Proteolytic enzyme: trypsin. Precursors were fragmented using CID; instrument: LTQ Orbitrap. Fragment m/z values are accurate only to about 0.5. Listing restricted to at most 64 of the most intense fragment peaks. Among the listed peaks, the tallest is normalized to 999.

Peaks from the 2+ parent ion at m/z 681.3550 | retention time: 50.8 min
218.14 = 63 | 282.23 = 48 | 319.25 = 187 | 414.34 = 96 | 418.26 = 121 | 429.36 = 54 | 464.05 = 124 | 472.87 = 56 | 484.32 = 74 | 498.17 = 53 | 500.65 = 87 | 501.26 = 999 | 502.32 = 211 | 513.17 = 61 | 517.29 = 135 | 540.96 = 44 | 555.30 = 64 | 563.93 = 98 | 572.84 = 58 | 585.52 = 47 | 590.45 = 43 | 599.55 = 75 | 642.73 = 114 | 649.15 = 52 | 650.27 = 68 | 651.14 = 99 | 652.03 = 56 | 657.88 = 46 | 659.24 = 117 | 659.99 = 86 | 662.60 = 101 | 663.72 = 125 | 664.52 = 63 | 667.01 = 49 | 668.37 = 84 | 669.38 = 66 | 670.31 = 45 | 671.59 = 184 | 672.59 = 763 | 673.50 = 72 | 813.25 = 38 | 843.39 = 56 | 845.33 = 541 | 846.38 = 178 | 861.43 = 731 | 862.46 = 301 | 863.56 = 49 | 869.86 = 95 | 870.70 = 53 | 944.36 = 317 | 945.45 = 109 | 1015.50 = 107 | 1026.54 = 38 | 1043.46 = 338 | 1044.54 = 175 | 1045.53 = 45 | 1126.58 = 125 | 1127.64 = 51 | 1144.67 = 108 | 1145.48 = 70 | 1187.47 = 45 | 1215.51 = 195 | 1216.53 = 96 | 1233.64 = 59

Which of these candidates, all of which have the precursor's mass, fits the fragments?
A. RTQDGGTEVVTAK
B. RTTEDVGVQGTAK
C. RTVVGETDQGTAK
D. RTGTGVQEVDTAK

Answer: A
b and y ions with a match: 13 for A, 9 for B, 9 for C and 8 for D.

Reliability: 99%
Peak labels:
y2: 218.14
y3: 319.25
y4: 418.26
y5: 517.29
y9: 861.43
b4: 501.26
b8: 845.33
b9: 944.36
b10: 1043.46
b12: 1215.51
y9-H2O: 843.39
b4-NH3: 484.32
b10-NH3: 1026.54
b11-H2O: 1126.58
a10: 1015.50
parent-H2O++: 672.59
b4 isotope: 502.32
b8 isotope: 846.38
y9 isotope: 862.46
b9 isotope: 945.45
b10 isotope: 1044.54
b12 isotope: 1216.53